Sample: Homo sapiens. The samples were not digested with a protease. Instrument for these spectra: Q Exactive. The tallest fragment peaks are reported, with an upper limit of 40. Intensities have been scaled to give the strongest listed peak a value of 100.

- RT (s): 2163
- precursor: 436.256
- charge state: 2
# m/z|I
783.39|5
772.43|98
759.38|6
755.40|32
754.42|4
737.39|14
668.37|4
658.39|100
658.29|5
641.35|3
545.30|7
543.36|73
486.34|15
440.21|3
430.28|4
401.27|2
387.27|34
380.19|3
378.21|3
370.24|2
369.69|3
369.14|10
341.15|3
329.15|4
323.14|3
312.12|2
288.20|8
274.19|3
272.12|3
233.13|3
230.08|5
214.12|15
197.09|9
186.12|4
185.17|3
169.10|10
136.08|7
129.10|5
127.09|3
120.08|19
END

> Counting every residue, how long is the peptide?
It contains 8 residues.

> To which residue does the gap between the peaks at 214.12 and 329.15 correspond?
The gap is 115.03, which matches aspartate (D), residue mass 115.03.

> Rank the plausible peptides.
VNDGVVRL
Confidence in the match: 99%

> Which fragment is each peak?
658.39 -> y6; 772.43 -> y7; 543.36 -> y5; 387.27 -> y3; 755.40 -> y7-NH3; 214.12 -> b2; 486.34 -> y4; 369.14 -> b4-NH3; 197.09 -> b2-NH3; 288.20 -> y2; 230.08 -> int. ND; 329.15 -> b3; 186.12 -> a2; 754.42 -> y7-H2O; 378.21 -> y7-NH3++; 272.12 -> int. DGV; 312.12 -> b3-NH3; 370.24 -> y3-NH3

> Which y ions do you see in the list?
y2, y3, y4, y5, y6 and y7.

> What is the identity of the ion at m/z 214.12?
m/z 214.12 represents b2, namely the first 2 residues (VN), charge 1+.

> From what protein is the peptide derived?
G-rich sequence factor 1 (GRSF1, Q12849), residues 247 to 254.